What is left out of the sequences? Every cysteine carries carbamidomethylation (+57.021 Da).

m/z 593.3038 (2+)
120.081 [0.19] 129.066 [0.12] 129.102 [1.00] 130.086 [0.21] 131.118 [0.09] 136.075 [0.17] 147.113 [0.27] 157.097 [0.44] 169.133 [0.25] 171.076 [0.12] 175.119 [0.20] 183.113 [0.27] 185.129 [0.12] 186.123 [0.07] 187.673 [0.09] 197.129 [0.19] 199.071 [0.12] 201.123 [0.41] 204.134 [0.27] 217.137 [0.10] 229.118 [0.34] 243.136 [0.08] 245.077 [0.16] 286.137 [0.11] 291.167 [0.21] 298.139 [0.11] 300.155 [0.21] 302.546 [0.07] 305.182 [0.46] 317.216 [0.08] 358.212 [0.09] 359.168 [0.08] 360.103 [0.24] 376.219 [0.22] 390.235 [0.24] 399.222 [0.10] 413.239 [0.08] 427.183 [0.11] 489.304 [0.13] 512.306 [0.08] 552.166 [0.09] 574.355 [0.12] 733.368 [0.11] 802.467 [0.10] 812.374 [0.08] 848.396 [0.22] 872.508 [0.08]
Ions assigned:
129.10 y1-H2O+
130.09 y1-NH3+
147.11 y1+
186.12 y2-H2O+
197.13 a2+
204.13 y2+
300.16 internal DLA
305.18 y3+
358.21 y4-H2O+
360.10 internal DED
376.22 y4+
489.30 y5+
733.37 y7+
848.40 y8+
Shortlist: {"[Gln->pyro-Glu]-QIIDEDLATGK": "99%"}
Modified residues: cyclisation to pyroglutamate on the N-terminus
Chemical formula: C51H84N12O20
Monoisotopic mass: 1184.5925 Da
Mass error: +0.5 ppm
Intensity explained: 42%
Cleavages seen: 7 of 10
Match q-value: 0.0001
From protein: Glutamine--tRNA ligase (glnS, B4EV71)
Protein positions: 14-24
Organism: Proteus mirabilis
Precursor neutral mass: 1184.593 Da
Stretches of unproven order: Q1-I3, E5-D6
Likely interfering peptide: GVEVDLALVGSK (2+, m/z 593.84): b2+ 157.10, b3+ 286.14, y3+ 291.17, y4+ 390.24, y6+ 574.36, y8+ 802.47

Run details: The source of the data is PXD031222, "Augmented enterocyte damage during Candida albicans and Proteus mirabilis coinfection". The study's record names Candida albicans and Proteus mirabilis HI4320. Proteolytic enzyme: trypsin. These spectra were measured on Q Exactive HF.